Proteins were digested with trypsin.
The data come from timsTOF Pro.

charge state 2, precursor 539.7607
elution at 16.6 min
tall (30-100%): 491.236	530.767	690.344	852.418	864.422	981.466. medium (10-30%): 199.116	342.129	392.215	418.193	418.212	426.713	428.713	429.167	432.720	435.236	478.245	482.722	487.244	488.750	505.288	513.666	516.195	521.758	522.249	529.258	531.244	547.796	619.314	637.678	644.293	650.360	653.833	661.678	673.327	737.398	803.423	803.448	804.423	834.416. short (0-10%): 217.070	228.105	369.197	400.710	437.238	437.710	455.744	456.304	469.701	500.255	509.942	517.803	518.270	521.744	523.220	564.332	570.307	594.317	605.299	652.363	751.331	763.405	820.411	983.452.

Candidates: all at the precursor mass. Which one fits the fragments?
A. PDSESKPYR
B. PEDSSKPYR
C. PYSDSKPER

Option B: PEDSSKPYR. The counts of b and y ions that match are 7 for A, 12 for B and 2 for C.

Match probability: 99%
Ions assigned: 435.236 y3 +PYR, 650.360 y5 +SK, 737.398 y6 +S, 369.197 y6^2, 852.418 y7 +D, 426.713 y7^2, 981.466 y8 +E, 491.236 y8^2, 342.129 b3 +PED, 429.167 b4 +S, 516.195 b5 +S, 644.293 b6 +K, 418.212 y3-NH3, 834.416 y7-H2O, 418.193 y7-NH3^2, 482.722 y8-NH3^2, 531.244 precursor-NH3^2